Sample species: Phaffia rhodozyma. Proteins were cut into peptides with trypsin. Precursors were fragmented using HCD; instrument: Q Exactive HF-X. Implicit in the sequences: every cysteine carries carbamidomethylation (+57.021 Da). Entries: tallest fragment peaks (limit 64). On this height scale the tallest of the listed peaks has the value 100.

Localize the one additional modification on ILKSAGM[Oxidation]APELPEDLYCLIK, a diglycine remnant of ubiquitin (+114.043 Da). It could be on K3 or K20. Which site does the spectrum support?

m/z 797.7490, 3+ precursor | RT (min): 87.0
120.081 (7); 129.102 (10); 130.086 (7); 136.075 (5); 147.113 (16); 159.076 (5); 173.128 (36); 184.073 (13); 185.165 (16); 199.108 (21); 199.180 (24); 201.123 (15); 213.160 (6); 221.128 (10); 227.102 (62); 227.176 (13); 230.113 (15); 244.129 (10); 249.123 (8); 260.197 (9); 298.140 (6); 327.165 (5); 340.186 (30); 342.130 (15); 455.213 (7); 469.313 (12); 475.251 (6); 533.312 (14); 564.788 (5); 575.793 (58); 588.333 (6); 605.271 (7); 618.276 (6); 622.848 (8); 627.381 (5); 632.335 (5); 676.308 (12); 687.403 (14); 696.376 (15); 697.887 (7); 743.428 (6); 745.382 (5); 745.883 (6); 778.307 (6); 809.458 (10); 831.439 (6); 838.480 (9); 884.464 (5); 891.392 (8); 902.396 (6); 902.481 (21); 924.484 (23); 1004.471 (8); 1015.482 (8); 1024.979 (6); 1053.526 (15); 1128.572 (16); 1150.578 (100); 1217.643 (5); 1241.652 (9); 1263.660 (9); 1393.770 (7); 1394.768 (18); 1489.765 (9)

K3 fits y9(2+) at 575.793, y7 at 924.484 and y9 at 1150.578; the alternative, K20, fails to. K3 is the site: ILK[GG]SAGM[Oxidation]APELPEDLYCLIK.

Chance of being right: 99%
Ions assigned:
* 147.113 = y1
* 260.197 = y2
* 533.312 = y4
* 696.376 = y5
* 809.458 = y6
* 924.484 = y7
* 1053.526 = y8
* 1150.578 = y9
* 575.793 = y9(2+)
* 1263.660 = y10
* 632.335 = y10(2+)
* 1489.765 = y12
* 745.382 = y12(2+)
* 227.176 = b2
* 469.313 = b3
* 627.381 = b5
* 831.439 = b7
* 902.481 = b8
* 1128.572 = b10
* 564.788 = b10(2+)
* 1241.652 = b11
* 129.102 = y1-H2O
* 130.086 = y1-NH3
* 838.480 = b8-CH4SO
* 884.464 = b8-H2O
* 199.180 = a2
* 159.076 = internal SA
* 199.108 = internal PE-CO
* 227.102 = internal PE
* 298.140 = internal APE
* 340.186 = internal PEL
* 342.130 = internal PED
* 455.213 = internal LPED
* 618.276 = internal PEDLY
* 778.307 = internal PEDLYC
* 136.075 = Imm-Y
* 745.883 = y12(2+)+i